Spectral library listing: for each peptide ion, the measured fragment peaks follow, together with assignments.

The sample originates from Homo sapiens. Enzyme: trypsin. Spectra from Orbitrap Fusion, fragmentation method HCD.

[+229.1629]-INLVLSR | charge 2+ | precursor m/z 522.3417
120.080 [28%] 136.075 [26%] 158.092 [21%][y1-17]
175.118 [60%][y1] 182.128 [12%] 183.112 [18%]
200.139 [13%] 226.264 [23%] 228.134 [13%]
230.169 [100%][tag ion] 245.124 [21%][y2-17] 297.704 [13%]
315.257 [18%][a1] 327.201 [9%][int(NLV)] 343.253 [13%][b1]
347.238 [11%] 358.209 [8%][y3-17] 376.274 [42%]
411.758 [8%] 425.756 [35%] 457.295 [43%][b2]
482.297 [9%] 491.300 [12%] 513.330 [14%][precursor-18^2+]
539.340 [17%] 542.384 [16%][a3] 570.378 [59%][b3]
596.355 [13%] 604.385 [9%] 669.447 [46%][b4]
701.427 [27%][y6] 705.424 [11%] 705.929 [12%]
706.425 [15%] 782.531 [16%][b5] 814.518 [13%]
817.431 [10%] 870.544 [9%] 885.555 [20%]
886.549 [57%]
Confidence: almost certain

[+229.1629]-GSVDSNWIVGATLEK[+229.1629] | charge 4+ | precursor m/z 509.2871
120.080 [24%] 133.043 [22%] 136.075 [18%]
159.091 [56%][Imm-W] 185.164 [11%] 201.124 [7%]
226.277 [24%] 230.169 [38%][tag ion] 232.111 [29%]
260.106 [14%] 330.704 [25%] 343.254 [12%]
374.220 [8%][b2] 376.275 [100%][y1] 431.752 [14%]
444.303 [9%] 461.236 [14%] 472.295 [17%]
475.343 [23%] 481.286 [10%] 487.307 [10%][y2-18]
505.318 [55%][y2] 522.267 [11%] 523.345 [45%]
555.333 [13%] 561.300 [25%] 561.794 [7%]
573.347 [18%] 574.324 [23%] 588.317 [21%][b4]
618.397 [11%][y3] 660.402 [22%] 674.396 [17%]
687.399 [8%] 702.387 [67%] 761.441 [13%]
789.392 [38%][b6] 815.472 [16%] 862.495 [11%]
975.478 [10%][b7]
Confidence: almost certain

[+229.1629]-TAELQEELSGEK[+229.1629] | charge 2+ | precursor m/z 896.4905
136.075 [9%] 173.149 [8%] 176.159 [8%]
188.159 [7%] 226.270 [7%] 230.170 [100%][tag ion]
248.180 [10%] 303.221 [9%][a1] 331.217 [25%][b1]
374.260 [7%][a2] 376.275 [33%][y1] 402.254 [14%][b2]
503.300 [11%][a3] 505.318 [8%][y2] 531.296 [51%][b3]
562.338 [22%][y3] 644.380 [21%][b4] 649.370 [29%][y4]
685.407 [19%] 762.455 [22%][y5] 772.440 [24%][b5]
784.473 [11%] 873.482 [9%][y6-18] 887.481 [9%][precursor-18^2+]
891.496 [13%][y6] 901.481 [22%][b6] 1002.527 [11%][y7-18]
1020.543 [15%][y7] 1030.522 [29%][b7] 1143.605 [13%][b8]
1148.594 [13%][y8] 1261.676 [12%][y9] 1390.727 [8%][y10]
1416.709 [9%][b11] 1461.757 [9%][y11] 1562.788 [7%]
1617.840 [8%] 1619.824 [7%] 1633.847 [11%]
1634.842 [25%]
Confidence: almost certain

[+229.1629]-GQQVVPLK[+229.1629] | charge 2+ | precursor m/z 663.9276
120.080 [4%] 173.149 [5%] 176.160 [2%]
186.153 [4%] 188.159 [3%] 226.271 [19%]
230.170 [51%][tag ion] 248.180 [7%] 257.124 [3%][int(QQ)]
259.195 [4%][a1] 287.190 [14%][b1] 376.275 [34%][y1]
387.257 [10%][a2] 393.224 [2%] 415.250 [21%][b2]
430.289 [3%] 431.294 [4%] 432.285 [5%]
489.360 [5%][y2] 515.313 [11%][a3] 543.307 [41%][b3]
558.309 [2%] 586.411 [100%][y3] 614.380 [19%][a4]
641.390 [3%] 642.375 [65%][b4] 642.511 [4%]
655.417 [9%][precursor-17^2+] 685.476 [21%][y4] 713.446 [9%][a5]
740.447 [3%] 741.444 [61%][b5] 784.548 [5%][y5]
912.611 [4%][y6] 951.589 [4%][b7] 1097.696 [4%]
1168.709 [10%] 1169.718 [10%] 1171.741 [14%]
1172.730 [18%]
Confidence: almost certain

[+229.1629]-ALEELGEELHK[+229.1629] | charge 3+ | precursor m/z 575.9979
120.081 [5%] 136.076 [5%] 156.077 [5%]
159.077 [4%][int(GE-28)] 159.091 [16%] 187.071 [11%][int(GE)]
215.138 [4%] 226.261 [17%] 230.170 [49%][tag ion]
251.149 [4%][int(LH)] 256.670 [4%] 257.170 [67%][y2^2+]
273.213 [4%][a1] 301.205 [13%][b1] 313.713 [11%][y3^2+]
316.115 [6%][int(GEE)] 369.725 [5%] 376.275 [100%][y1]
414.292 [11%][b2] 430.285 [6%] 462.266 [4%]
489.361 [5%] 504.332 [7%] 513.334 [69%][y2]
543.330 [32%][b3] 544.342 [8%] 626.419 [17%][y3]
644.382 [13%][a4] 672.376 [70%][b4] 684.869 [4%]
699.422 [6%] 755.459 [6%][y4] 785.459 [26%][b5]
842.479 [31%][b6] 941.518 [11%][y6] 943.529 [11%][a7]
971.524 [33%][b7] 1072.568 [4%] 1100.553 [22%]
1213.647 [7%][b9]
Confidence: almost certain

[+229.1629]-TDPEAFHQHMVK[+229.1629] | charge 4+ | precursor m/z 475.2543
120.080 [12%][Imm-F] 133.043 [25%] 136.075 [19%]
175.118 [7%] 175.157 [5%] 199.071 [8%]
213.086 [13%] 226.258 [5%] 230.170 [53%][tag ion]
237.167 [27%] 248.182 [11%] 266.122 [7%]
285.136 [5%] 299.137 [6%] 301.244 [8%]
329.238 [31%] 358.227 [10%] 369.211 [9%]
375.217 [5%] 375.713 [9%] 376.275 [100%][y1]
400.309 [7%] 426.231 [11%] 428.306 [66%]
446.244 [51%][b2] 473.327 [48%] 483.744 [30%]
495.286 [22%] 511.807 [6%] 536.305 [43%]
543.293 [9%][b3] 606.382 [14%][y3] 608.371 [7%]
640.385 [18%] 672.341 [10%][b4] 696.337 [13%]
709.409 [9%] 727.424 [8%] 743.447 [13%][y4]
966.488 [13%]
Confidence: almost certain